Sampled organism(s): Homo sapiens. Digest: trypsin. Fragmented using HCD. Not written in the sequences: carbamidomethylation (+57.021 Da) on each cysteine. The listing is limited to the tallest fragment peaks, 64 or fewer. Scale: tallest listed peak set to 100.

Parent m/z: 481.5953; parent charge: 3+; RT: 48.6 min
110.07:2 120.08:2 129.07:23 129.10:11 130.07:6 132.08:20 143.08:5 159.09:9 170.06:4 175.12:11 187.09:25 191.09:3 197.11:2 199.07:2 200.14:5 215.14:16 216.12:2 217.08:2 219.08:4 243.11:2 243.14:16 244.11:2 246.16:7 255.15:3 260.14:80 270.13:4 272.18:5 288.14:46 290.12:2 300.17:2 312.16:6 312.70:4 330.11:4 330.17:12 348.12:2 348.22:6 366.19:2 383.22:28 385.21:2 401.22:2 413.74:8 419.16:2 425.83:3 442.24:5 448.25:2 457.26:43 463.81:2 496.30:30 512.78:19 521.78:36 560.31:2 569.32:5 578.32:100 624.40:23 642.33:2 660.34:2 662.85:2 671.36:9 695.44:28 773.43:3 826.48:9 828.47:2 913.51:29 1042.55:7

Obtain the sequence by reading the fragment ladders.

The neutral mass calculated from the precursor m/z 481.5953 and charge 3+ is 1441.764 Da.

y ladder, starting at 19.018 for water plus a proton, read from the C-terminus:
y1 175.12: +156.10 = R
y2 246.16: +71.04 = A
y3 383.22: +137.06 = H
y4 496.30: +113.08 = L/I
y5 624.40: +128.10 = K
y6 695.44: +71.04 = A
y7 826.48: +131.04 = M
y8 913.51: +87.03 = S
y9 1042.55: +129.04 = E
MH+ exceeds the last y ion by 400.22, corresponding to residues left unassigned

Starting from a proton (1.007), the b series reads from the N-terminus:
b2 288.14: +287.13 = a gap, perhaps M + R, or T + W
b3 401.22: +113.08 = L/I

These steps get as far as [gap 287.13]LESMAKLHAR, leaving the gaps open. I and L are not distinguished.

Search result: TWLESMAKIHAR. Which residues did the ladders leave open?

TW weighs 287.127, for the gap of 287.13.
Peptide mass: 1441.750 Da (calculated).

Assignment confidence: 99%
Annotation:
mz,ion
110.07,immonium H
159.09,immonium W
175.12,y1
191.09,SM-CO internal
199.07,ES-H2O internal
200.14,AK internal
215.14,LE-CO internal
217.08,ES internal
219.08,SM internal
243.14,LE internal
246.16,y2
260.14,a2
270.13,b2-H2O
272.18,WL-CO internal
288.14,b2
290.12,SMA internal
300.17,WL internal
312.16,LES-H2O internal
312.70,y5++
330.11,ESM-H2O internal
330.17,LES internal
348.12,ESM internal
348.22,y6++
366.19,y3-NH3
383.22,y3
401.22,b3
413.74,y7++
419.16,ESMA internal
448.25,y8-H2O++
457.26,y8++
496.30,y4
512.78,y9-H2O++
521.78,y9++
569.32,y10-H2O++
578.32,y10++
624.40,y5
662.85,y11-NH3++
671.36,y11++
695.44,y6
826.48,y7
913.51,y8
1042.55,y9